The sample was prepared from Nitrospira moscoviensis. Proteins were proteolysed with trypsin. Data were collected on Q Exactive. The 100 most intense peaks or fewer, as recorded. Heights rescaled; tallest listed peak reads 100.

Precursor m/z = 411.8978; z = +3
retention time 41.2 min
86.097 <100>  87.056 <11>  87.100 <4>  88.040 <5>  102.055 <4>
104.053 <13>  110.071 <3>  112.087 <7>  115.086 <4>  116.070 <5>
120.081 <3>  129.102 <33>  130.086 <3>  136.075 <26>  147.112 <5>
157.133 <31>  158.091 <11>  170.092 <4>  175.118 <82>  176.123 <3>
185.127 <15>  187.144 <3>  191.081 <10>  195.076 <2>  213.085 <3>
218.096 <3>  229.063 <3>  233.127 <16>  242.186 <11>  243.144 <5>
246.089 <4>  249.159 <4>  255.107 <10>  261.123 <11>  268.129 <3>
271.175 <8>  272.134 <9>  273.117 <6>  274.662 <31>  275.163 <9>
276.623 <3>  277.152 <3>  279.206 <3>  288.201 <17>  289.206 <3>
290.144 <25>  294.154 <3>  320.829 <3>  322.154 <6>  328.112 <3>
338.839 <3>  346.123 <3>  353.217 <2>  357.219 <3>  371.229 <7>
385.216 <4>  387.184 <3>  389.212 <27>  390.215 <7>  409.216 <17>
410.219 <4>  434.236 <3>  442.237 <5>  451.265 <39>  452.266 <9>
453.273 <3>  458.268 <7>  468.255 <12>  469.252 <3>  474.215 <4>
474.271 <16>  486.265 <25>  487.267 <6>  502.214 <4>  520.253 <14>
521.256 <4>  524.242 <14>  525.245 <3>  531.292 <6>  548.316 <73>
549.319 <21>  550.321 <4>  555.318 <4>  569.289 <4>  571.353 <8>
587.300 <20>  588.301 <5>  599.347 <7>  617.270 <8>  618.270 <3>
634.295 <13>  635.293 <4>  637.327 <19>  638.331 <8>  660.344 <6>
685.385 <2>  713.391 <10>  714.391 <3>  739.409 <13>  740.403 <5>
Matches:
1) LKETDVPYLR [99%]
Modified residues: none | Chemical formula: C56H92N14O17 | Calculated monoisotopic mass: 1232.6765 Da | Mass error: -4.0 ppm | Matched intensity: 52% | Bond coverage: 7 of 9 | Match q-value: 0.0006 | Species: Nitrospira moscoviensis | Residues whose order the peaks leave open: L1-K2, T4-D5
Fragment ions:
- 86.097: imm L/I
- 87.100: imm L/I+i
- 88.040: imm D
- 102.055: imm E
- 112.087: imm R-NH3
- 136.075: imm Y
- 158.091: y(1)-NH3
- 175.118: y(1)
- 176.123: y(1)+i
- 233.127: int(PY-CO)
- 242.186: b(2)
- 249.159: int(YL-CO)
- 261.123: int(PY)
- 271.175: y(2)-NH3
- 274.662: y(4)(2+)
- 275.163: y(4)(2+)+i
- 277.152: int(YL)
- 288.201: y(2)
- 289.206: y(2)+i
- 294.154: b(5)(2+)
- 328.112: int(ETD-H2O)
- 346.123: int(ETD)
- 353.217: b(3)-H2O
- 371.229: b(3)
- 434.236: y(3)-NH3
- 451.265: y(3)
- 452.266: y(3)+i
- 453.273: y(3)+2i
- 474.215: int(KETD)
- 531.292: y(4)-NH3
- 548.316: y(4)
- 549.319: y(4)+i
- 550.321: y(4)+2i
- 569.289: b(5)-H2O
- 587.300: b(5)
- 588.301: b(5)+i
Probable second peptide in the scan: DRLTINMVDR (3+, m/z 411.55): b(2) 272.134, y(2) 290.144, b(3) 385.216, y(3) 389.212, b(4) 486.265, y(4) 520.253, b(5) 599.347, y(5) 634.295, b(6) 713.391